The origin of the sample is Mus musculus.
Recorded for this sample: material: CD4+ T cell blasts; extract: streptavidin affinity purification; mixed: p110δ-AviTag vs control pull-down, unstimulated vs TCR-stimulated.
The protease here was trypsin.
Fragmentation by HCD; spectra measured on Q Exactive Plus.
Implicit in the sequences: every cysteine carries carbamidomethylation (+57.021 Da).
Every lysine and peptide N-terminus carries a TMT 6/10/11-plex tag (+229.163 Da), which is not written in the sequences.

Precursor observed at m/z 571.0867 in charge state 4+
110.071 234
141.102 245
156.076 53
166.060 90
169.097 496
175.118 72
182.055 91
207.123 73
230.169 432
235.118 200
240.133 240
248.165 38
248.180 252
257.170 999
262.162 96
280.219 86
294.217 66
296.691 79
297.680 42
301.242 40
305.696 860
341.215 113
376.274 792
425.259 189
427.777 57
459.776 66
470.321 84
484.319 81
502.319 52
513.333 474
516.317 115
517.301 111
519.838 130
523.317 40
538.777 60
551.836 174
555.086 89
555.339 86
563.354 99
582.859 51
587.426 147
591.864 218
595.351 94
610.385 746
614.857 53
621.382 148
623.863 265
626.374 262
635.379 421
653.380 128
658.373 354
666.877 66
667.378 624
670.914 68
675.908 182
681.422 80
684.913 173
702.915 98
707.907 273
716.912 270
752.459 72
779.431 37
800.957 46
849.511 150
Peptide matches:
- KPM[+15.9949]SLASGSVPAAPHK: 99%
PTMs: oxidation on M3 | Monoisotopic mass: 2280.3233 Da | Mass error: -2.4 ppm | Explained intensity: 72% | Cleavages seen: 13 of 15 | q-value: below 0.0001 | Protein match: Microtubule-associated protein 4 (Map4, P27546) | Location: 710-725 | Organism: Mus musculus | Precursor neutral mass: 2280.318 Da
Peaks accounted for:
376.27 y1
513.33 y2
257.17 y2^2
610.39 y3
305.70 y3^2
681.42 y4
341.22 y4^2
752.46 y5
849.51 y6
425.26 y6^2
587.43 b1
294.22 b1^2
459.78 b4^2
516.32 b5^2
551.84 b6^2
595.35 b7^2
623.86 b8^2
667.38 b9^2
716.91 b10^2
800.96 b12^2
614.86 b8-H2O^2
658.37 b9-H2O^2
707.91 b10-H2O^2
555.09 parent-CH4SO^4
141.10 int PA-CO
169.10 int PA
207.12 int PH-CO
235.12 int PH
240.13 int PAA
110.07 Imm-H
230.17 intact tag
555.34 parent-CH4SO^4 13C